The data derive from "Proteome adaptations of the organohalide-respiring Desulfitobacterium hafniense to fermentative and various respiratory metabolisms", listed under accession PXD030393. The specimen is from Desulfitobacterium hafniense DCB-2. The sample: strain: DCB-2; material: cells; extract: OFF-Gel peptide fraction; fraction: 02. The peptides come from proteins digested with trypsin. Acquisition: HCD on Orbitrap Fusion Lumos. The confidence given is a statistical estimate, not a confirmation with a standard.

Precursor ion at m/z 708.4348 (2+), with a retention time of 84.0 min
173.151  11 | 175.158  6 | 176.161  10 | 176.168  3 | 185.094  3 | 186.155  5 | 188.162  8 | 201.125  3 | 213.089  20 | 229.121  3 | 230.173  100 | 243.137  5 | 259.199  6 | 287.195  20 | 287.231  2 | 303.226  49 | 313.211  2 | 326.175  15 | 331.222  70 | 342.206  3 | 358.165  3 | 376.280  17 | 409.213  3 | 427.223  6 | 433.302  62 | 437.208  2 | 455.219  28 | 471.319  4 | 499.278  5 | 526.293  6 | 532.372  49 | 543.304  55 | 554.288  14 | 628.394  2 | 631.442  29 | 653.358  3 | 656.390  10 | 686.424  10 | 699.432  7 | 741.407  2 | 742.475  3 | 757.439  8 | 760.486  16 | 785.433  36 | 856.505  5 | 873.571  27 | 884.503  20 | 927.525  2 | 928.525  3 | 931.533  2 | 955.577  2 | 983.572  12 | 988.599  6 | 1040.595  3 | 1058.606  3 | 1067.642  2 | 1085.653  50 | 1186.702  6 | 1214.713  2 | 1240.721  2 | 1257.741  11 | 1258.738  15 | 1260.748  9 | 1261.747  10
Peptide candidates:
* (+229.16)-TPDLEVVGK(+229.16): 0.99
Chemical formula: C58[13C]8H112N12[15N]2O19
Mass error: +8.0 ppm
Share of listed intensity explained: 81%
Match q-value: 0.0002
Protein match: Alanine--tRNA ligase (alaS, Q24UT2)
Species: Desulfitobacterium hafniense
Precursor neutral mass: 1414.855 Da
Peak identities: [(376.280, "y1"), (433.302, "y2"), (532.372, "y3"), (631.442, "y4"), (760.486, "y5"), (873.571, "y6"), (988.599, "y7"), (1085.653, "y8"), (331.222, "b1"), (543.304, "b3"), (656.390, "b4"), (785.433, "b5"), (884.503, "b6"), (983.572, "b7"), (1040.595, "b8"), (742.475, "y5-H2O"), (1067.642, "y8-H2O"), (303.226, "a1"), (628.394, "a4"), (757.439, "a5"), (856.505, "a6"), (955.577, "a7"), (699.432, "precursor-H2O++"), (185.094, "internal PD-CO"), (201.125, "internal DL-CO"), (213.089, "internal PD"), (229.121, "internal DL"), (243.137, "internal LE"), (326.175, "internal PDL"), (342.206, "internal LEV"), (358.165, "internal DLE"), (455.219, "internal PDLE"), (554.288, "internal PDLEV"), (653.358, "internal PDLEVV"), (230.173, "intact tag")]